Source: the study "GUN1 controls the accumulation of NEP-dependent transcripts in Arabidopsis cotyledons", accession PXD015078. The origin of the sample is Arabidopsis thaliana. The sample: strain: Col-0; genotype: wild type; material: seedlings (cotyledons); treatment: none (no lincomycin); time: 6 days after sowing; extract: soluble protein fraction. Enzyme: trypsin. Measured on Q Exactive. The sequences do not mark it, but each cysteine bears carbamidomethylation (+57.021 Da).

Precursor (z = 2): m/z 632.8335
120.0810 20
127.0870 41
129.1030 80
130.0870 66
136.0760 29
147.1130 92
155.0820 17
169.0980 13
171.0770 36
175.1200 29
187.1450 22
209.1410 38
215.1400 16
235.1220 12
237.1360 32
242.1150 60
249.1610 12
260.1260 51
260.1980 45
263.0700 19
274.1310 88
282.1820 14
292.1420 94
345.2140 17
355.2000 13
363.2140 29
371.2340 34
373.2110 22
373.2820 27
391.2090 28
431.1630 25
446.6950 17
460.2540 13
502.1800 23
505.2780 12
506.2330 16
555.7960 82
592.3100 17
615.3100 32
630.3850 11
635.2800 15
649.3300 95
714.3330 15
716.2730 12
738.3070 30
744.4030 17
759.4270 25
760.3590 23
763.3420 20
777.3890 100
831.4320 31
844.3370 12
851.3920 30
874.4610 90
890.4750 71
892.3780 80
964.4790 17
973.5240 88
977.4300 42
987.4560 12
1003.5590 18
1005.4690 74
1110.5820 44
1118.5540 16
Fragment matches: a2 127.0870; y1-H2O 129.1030; y1-NH3 130.0870; y1 147.1130; b2 155.0820; internal HV-CO 209.1410; internal PH 235.1220; internal HV 237.1360; y2 260.1980; b3-H2O 274.1310; b3 292.1420; a4 363.2140; y3 373.2820; b4 391.2090; b8++ 446.6950; internal DEQE 502.1800; b5 506.2330; y9++ 555.7960; y5 630.3850; b6 635.2800; y6 759.4270; b7 763.3420; y7 874.4610; b8 892.3780; y8 973.5240; b9-H2O 987.4560; b9 1005.4690; y9 1110.5820; b10 1118.5540
First choice: GPHVDEQELIK - 99%
Theoretical neutral mass: 1263.6459 Da
Mass error: +5.2 ppm
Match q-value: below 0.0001
Source protein: Glyoxylate/hydroxypyruvate reductase A HPR2 (HPR2, Q9CA90)
Residues: 233-243